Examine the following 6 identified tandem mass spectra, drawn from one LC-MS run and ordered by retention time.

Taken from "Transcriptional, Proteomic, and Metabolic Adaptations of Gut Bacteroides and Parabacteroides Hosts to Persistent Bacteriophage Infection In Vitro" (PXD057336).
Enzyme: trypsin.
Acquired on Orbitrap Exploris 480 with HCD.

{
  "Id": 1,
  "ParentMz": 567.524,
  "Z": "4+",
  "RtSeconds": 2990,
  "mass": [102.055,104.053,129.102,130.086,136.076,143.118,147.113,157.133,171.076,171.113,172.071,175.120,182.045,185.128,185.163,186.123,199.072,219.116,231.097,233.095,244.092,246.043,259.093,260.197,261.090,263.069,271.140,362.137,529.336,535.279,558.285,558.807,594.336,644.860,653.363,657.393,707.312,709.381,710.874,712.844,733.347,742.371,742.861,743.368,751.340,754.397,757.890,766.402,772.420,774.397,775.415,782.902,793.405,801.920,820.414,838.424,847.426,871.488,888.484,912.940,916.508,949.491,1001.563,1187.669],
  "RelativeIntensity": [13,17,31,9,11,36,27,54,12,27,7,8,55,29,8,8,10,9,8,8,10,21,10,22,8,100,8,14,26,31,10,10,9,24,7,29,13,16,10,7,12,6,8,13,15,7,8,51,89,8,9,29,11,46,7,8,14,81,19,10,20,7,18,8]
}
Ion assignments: 102.06 [E immonium], 104.05 [M immonium], 129.10 [y(1)-H2O], 130.09 [y(1)-NH3], 147.11 [y(1)], 157.13 [a(2)], 185.13 [b(2)], 653.36 [y(11)++], 710.87 [y(12)++], 754.40 [y(13)++], 782.90 [y(14)++], 838.42 [y(15)-H2O++], 847.43 [y(15)++], 912.94 [y(16)++], 916.51 [y(8)]
First choice: ALEEMEGSDNFKPNTSIKEK, highly likely
Molecular formula: C96H155N25O36S
Theoretical neutral mass: 2266.0787 Da
Explained intensity: 22%
Neutral mass: 2266.067 Da
Order taken from the database: A1-L2, N10-K12, P13-E19
Likely co-fragmented peptide: DM[Oxidation]VDGAPSVVK [z=2] - 263.07 [b(2)], 362.14 [b(3)], 529.34 [y(5)], 657.39 [y(7)], 772.42 [y(8)], 871.49 [y(9)]

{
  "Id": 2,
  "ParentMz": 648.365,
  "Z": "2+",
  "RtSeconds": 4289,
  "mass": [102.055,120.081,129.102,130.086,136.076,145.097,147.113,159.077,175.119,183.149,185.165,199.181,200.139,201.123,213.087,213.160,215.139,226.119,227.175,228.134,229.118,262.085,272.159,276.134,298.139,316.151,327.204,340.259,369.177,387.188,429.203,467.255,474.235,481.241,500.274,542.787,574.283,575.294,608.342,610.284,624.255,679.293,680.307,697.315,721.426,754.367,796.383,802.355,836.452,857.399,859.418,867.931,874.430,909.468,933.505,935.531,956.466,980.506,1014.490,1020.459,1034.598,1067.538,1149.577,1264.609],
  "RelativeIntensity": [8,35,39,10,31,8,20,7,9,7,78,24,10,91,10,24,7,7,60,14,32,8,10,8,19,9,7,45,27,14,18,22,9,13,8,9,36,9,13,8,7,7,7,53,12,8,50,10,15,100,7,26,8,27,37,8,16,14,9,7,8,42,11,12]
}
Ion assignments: 129.10 [y(1)-H2O], 130.09 [y(1)-NH3], 147.11 [y(1)], 199.18 [a(2)], 227.18 [b(2)], 340.26 [b(3)], 429.20 [y(8)++], 574.28 [y(5)], 857.40 [y(8)], 956.47 [y(9)]
First choice: LLLVPADPQDSK, highly likely
Molecular formula: C58H98N14O19
Theoretical neutral mass: 1294.7133 Da
Explained intensity: 28%
Neutral mass: 1294.715 Da
Order taken from the database: P5-D7, P8-S11
Likely co-fragmented peptide: DISALVSEGNYK [z=2] - 229.12 [b(2)], 316.15 [b(3)], 387.19 [b(4)], 481.24 [y(4)], 500.27 [b(5)], 610.28 [y(5)], 697.32 [y(6)], 796.38 [y(7)], 909.47 [y(8)], 980.51 [y(9)], 1067.54 [y(10)]

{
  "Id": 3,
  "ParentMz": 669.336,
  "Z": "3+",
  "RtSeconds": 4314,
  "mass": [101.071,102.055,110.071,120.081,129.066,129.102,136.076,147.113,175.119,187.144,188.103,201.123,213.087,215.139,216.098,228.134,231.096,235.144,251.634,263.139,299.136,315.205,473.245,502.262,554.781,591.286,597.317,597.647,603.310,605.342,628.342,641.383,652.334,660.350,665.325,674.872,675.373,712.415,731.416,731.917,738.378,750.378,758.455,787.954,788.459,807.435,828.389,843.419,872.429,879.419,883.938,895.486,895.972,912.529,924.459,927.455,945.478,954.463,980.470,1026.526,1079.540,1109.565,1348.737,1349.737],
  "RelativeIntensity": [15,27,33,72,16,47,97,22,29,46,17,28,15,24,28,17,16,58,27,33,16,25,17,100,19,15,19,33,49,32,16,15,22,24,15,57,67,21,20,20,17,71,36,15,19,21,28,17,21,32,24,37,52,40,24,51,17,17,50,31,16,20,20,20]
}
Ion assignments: 102.06 [E immonium], 110.07 [H immonium], 120.08 [F immonium], 136.08 [Y immonium], 175.12 [y(1)], 201.12 [internal-VT], 213.09 [internal-TE-H2O], 231.10 [internal-TE], 235.14 [a(2)], 251.63 [y(4)++], 263.14 [b(2)], 502.26 [y(4)], 603.31 [y(5)], 750.38 [y(6)], 828.39 [b(7)], 872.43 [y(15)++], 879.42 [y(7)], 927.46 [b(8)], 980.47 [y(8)], 1026.53 [b(9)], 1079.54 [y(9)], 1109.57 [b(10)-H2O]
First choice: VYLAEHDVVTEFTPTER, almost certain
Molecular formula: C90H136N22O30
Theoretical neutral mass: 2004.9793 Da
Explained intensity: 46%
Neutral mass: 2004.986 Da
Order taken from the database: V1-Y2, L3-D7, P14-E16

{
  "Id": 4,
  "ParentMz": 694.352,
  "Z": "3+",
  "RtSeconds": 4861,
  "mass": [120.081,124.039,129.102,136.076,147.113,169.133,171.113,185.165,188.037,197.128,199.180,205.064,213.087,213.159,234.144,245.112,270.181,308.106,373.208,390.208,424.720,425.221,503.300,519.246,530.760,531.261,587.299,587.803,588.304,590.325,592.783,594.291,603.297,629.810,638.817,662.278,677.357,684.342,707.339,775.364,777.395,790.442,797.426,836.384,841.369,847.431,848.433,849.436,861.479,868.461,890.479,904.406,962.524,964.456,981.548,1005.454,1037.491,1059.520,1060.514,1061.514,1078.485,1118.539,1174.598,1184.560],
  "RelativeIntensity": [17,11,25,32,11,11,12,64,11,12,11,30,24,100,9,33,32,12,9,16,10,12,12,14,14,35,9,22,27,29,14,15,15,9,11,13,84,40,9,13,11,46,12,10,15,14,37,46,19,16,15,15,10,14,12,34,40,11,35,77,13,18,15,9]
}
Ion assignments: 120.08 [F immonium], 129.10 [y(1)-H2O], 147.11 [y(1)], 234.14 [y(2)], 707.34 [y(6)], 777.40 [b(6)], 836.38 [y(7)], 890.48 [b(7)], 1078.49 [y(9)]
First choice: FLKEVC[Carbamidomethyl]LLNQENIMDSK, highly likely
Molecular formula: C90H149N23O29S2
Theoretical neutral mass: 2080.0333 Da
Explained intensity: 8%
Neutral mass: 2080.034 Da
Order taken from the database: F1-C6, N9-Q10, N12-D15

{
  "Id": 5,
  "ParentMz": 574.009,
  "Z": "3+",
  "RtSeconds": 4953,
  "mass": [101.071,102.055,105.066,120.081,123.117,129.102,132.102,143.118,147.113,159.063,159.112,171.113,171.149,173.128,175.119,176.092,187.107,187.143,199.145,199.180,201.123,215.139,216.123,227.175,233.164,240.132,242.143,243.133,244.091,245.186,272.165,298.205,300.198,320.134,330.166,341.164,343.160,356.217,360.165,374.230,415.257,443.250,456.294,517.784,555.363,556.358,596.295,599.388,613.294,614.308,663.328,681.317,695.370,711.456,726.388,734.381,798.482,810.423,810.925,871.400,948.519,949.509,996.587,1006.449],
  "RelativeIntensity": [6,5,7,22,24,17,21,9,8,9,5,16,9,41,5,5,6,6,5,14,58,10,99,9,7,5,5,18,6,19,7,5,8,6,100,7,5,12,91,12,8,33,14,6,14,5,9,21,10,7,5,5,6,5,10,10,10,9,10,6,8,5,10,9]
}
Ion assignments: 101.07 [Q immonium], 175.12 [y(1)], 199.18 [a(2)], 227.18 [b(2)], 456.29 [y(4)], 555.36 [y(5)], 711.46 [y(7)], 798.48 [y(8)], 996.59 [y(10)]
First choice: ILAGLQQPTSGVVAIPR, highly likely
Molecular formula: C77H134N22O22
Theoretical neutral mass: 1719.0043 Da
Explained intensity: 9%
Neutral mass: 1719.005 Da
Order taken from the database: A3-Q7, P8-T9, G11-V12, A14-P16

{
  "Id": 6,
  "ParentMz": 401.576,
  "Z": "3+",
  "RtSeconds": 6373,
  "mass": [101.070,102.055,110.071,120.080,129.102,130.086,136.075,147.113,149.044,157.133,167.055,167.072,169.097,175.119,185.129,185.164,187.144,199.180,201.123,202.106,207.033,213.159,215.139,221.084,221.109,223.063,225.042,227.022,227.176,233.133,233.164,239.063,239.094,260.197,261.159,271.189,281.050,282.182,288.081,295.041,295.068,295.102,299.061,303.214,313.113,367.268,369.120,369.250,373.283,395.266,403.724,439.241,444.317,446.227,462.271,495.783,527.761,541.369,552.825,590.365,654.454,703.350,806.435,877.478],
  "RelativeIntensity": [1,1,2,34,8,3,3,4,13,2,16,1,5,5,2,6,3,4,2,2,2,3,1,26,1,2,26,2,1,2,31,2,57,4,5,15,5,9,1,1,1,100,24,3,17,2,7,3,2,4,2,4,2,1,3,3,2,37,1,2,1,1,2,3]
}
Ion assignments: 120.08 [F immonium], 129.10 [y(1)-H2O], 130.09 [y(1)-NH3], 147.11 [y(1)], 185.16 [a(2)], 201.12 [y(2)-NH3], 213.16 [b(2)], 403.72 [y(7)++], 439.24 [y(8)++], 462.27 [y(4)], 495.78 [y(9)++], 590.37 [y(5)], 806.44 [y(7)], 877.48 [y(8)]
First choice: VLIATDKPFAK, highly likely
Molecular formula: C57H95N13O15
Theoretical neutral mass: 1201.7071 Da
Explained intensity: 14%
Neutral mass: 1201.706 Da
Order taken from the database: V1-L2, T5-D6, P8-A10